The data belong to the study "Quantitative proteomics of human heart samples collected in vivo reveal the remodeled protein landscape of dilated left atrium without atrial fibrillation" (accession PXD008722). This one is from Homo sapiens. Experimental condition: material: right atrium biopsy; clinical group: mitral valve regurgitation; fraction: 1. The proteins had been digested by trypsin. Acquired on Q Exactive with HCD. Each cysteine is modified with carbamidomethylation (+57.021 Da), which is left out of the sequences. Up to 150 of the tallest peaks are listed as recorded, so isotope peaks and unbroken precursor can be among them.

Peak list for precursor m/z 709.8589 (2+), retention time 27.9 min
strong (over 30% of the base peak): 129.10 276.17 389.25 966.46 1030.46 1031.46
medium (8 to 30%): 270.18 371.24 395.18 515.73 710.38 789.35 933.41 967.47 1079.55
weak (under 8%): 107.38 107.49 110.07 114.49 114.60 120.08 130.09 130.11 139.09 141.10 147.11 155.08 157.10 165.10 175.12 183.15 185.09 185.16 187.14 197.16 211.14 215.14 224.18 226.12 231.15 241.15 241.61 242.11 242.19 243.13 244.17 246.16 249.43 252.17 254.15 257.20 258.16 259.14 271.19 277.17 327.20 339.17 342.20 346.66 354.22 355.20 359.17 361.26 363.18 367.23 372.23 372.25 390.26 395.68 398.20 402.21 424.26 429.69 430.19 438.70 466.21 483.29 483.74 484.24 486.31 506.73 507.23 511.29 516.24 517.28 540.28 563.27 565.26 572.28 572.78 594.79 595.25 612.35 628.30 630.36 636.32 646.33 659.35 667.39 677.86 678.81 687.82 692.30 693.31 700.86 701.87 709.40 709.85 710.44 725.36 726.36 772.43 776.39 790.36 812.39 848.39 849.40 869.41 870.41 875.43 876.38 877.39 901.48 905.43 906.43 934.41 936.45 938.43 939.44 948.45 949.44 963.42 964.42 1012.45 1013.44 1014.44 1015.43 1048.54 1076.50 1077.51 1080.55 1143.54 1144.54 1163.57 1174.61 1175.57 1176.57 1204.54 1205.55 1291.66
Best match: FKIPGSPPESM(+15.99)GR
How sure: near certain, 99%
PTMs: oxidation on M11 | Calculated mass: 1417.7024 Da | Precursor error: +0.6 ppm | Share of listed intensity explained: 74% | Bonds covered: 10 of 12 | Protein match: Rab GDP dissociation inhibitor beta (GDI2, P50395) | Protein positions: 56-68 | Neutral mass: 1417.703 Da | Order not fixed by the main ion series: S10-G12
What each peak is:
ion	m/z
immonium F	120.08
PG internal	155.08
SP-CO internal	157.10
y1	175.12
IP-CO internal	183.15
SP internal	185.09
IP internal	211.14
PGS internal	242.11
KI internal	242.19
b2-H2O	258.16
b2-NH3	259.14
b2	276.17
b2 13C	277.17
PGSP internal	339.17
y6^2+	346.66
IPGS internal	355.20
a3	361.26
y7-CH4SO^2+	363.18
b3-H2O	371.24
b3-NH3	372.23
b3-H2O 13C	372.25
b3	389.25
b3 13C	390.26
y7^2+	395.18
y7^2+ 13C	395.68
y4-CH4SO	402.21
y8-H2O^2+	429.69
y8-H2O^2+ 13C	430.19
y8^2+	438.70
y4	466.21
y10-CH4SO^2+	483.74
y10-CH4SO^2+ 13C	484.24
b4	486.31
y10-H2O^2+	506.73
y10-H2O^2+ 13C	507.23
y10^2+	515.73
y10^2+ 13C	516.24
y11-CH4SO^2+	540.28
y11-H2O^2+	563.27
PGSPPE internal	565.26
y11^2+	572.28
y11^2+ 13C	572.78
y5	595.25
b6-H2O	612.35
y6-CH4SO	628.30
b6	630.36
y12^2+	636.32
prec-CH4SO^2+	677.86
y6	692.30
y6 13C	693.31
prec-H2O^2+	700.86
prec^2+	709.85
y7-CH4SO	725.36
y7-CH4SO 13C	726.36
y7	789.35
y7 13C	790.36
y8-CH4SO	812.39
y9-CH4SO	869.41
y9-CH4SO 13C	870.41
y8	876.38
y8 13C	877.39
y9	933.41
y9 13C	934.41
y10-CH4SO	966.46
y10-CH4SO 13C	967.47
y10-H2O	1012.45
y10-NH3	1013.44
y10-NH3 13C	1014.44
y10	1030.46
y10 13C	1031.46
y11-CH4SO	1079.55
y11-CH4SO 13C	1080.55
y11	1143.54
y11 13C	1144.54